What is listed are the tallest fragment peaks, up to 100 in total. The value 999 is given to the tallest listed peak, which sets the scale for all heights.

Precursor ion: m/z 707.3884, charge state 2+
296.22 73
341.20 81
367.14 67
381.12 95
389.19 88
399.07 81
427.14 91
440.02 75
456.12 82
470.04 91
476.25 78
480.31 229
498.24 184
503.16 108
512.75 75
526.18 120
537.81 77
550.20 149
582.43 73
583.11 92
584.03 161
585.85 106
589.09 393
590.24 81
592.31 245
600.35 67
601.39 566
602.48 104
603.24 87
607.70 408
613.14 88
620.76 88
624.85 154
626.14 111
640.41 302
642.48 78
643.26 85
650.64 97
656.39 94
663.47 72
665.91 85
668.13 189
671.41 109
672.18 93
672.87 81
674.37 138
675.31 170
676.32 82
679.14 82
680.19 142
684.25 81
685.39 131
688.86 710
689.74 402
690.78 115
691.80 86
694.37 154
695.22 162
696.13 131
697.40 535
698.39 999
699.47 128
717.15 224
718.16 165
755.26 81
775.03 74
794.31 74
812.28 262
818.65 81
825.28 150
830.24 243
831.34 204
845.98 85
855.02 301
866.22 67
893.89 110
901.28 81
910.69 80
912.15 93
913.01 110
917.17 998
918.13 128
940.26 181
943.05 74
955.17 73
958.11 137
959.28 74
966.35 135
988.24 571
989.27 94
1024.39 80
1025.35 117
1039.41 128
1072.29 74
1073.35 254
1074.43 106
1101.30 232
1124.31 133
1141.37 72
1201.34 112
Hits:
1. IVQDGALQSLVDR - 0.99
Modified residues: none
Calculated monoisotopic mass: 1412.7623 Da
Precursor mass error: -0.1 ppm
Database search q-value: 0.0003
Residues whose order the peaks leave open: S9-L10, V11-R13
Explained peaks: 589.09 is y5 | 717.15 is y6 | 830.24 is y7 | 901.28 is y8 | 1073.35 is y10 | 1201.34 is y11 | 601.39 is y11++ | 650.64 is y12++ | 456.12 is b4 | 584.03 is b6 | 825.28 is b8 | 1025.35 is b10 | 812.28 is y7-H2O | 679.14 is b7-H2O | 680.19 is b7-NH3 | 698.39 is precursor-H2O++ | 590.24 is y5 isotope | 1074.43 is y10 isotope

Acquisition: Sample source (organism): Ceratopteris richardii. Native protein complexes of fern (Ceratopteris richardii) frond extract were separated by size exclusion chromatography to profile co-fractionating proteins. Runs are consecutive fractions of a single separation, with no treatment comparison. Conditions of this sample: run type: fraction series; material: frond extract; extract: native extract, size exclusion chromatography. Proteolysis was carried out with trypsin. Mass spectrometer: Orbitrap Fusion. Fragments were measured at unit resolution, so match them within 0.5 m/z.